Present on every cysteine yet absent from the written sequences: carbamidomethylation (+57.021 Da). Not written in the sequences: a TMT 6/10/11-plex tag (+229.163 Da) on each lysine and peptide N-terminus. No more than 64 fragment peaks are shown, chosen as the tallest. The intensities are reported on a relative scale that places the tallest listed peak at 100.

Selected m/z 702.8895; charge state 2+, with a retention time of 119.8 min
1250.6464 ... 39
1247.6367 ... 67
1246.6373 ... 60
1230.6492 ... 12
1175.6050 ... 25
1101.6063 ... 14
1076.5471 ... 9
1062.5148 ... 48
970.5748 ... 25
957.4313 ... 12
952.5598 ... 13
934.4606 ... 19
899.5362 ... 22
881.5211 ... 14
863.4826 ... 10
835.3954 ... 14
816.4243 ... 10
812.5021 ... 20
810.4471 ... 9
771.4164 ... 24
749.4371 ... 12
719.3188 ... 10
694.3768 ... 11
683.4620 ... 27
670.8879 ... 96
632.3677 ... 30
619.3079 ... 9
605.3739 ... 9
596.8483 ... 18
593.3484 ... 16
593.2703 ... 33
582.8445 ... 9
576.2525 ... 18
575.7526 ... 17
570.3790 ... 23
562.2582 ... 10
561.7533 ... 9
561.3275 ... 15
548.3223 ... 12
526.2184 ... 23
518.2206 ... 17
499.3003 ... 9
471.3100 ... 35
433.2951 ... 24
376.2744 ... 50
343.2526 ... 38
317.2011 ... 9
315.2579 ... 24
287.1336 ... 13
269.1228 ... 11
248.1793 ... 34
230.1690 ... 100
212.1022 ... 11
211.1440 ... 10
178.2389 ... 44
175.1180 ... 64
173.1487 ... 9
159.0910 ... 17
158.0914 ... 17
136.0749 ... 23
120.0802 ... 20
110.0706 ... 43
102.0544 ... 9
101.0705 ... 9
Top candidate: LQVIESAMER
Confidence: 99%
Alternative assignments: -
Modifications: only the fixed ones
Precursor error: -0.1 ppm
Intensity explained: 40%
Bonds covered: 9 of 9
Taxon: Felis catus
Observed mass: 1403.764 Da
Termini: one end was not made by the enzyme
Residues whose order the peaks leave open: none
Ions assigned: imm(Q) (101.0705), imm(E) (102.0544), y1-17 (158.0914), y1 (175.1180), whole tag (230.1690), y2-17 (287.1336), a1 (315.2579), b1 (343.2526), b2 (471.3100), b3 (570.3790), y5 (593.2703), b4 (683.4620), prec-17^2 (694.3768), b5 (812.5021), y7 (835.3954), b6-18 (881.5211), b6 (899.5362), y8 (934.4606), b7-18 (952.5598), b7 (970.5748), y9 (1062.5148), b8 (1101.6063), b9 (1230.6492)

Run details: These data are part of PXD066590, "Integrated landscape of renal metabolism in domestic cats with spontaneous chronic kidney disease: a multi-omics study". organism=Felis catus. The sample was digested using trypsin. MS used: Orbitrap Fusion Lumos.